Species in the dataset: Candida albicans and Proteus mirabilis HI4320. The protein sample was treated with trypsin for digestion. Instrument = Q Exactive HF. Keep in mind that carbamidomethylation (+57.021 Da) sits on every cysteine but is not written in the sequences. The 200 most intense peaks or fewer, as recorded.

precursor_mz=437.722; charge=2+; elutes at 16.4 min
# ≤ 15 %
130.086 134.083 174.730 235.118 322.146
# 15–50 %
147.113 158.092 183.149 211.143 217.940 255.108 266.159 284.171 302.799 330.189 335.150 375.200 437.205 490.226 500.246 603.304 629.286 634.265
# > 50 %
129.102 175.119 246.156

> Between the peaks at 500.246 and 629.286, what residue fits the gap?
For a gap of 129.040, the match is glutamate (E), with residue mass 129.043.

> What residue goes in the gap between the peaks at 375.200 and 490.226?
Difference 115.026, in line with aspartate (D) (residue mass 115.027).

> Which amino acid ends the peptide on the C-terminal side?
R = arginine.

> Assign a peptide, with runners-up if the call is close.
DRLDEAR (confident, 99%)

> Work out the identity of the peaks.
[(175.119, "y1 +R"), (246.156, "y2 +A"), (375.200, "y3 +E"), (490.226, "y4 +D"), (603.304, "y5 +L"), (500.246, "b4"), (629.286, "b5 +E"), (158.092, "y1-NH3"), (255.108, "b2-NH3")]

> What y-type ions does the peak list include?
y1, y2, y3, y4 and y5.

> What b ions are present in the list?
b4 and b5.

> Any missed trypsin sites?
1 left uncut: after R2.

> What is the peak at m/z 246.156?
The ion observed at m/z 246.156 is y2. It represents the last 2 residues (AR), charge 1+.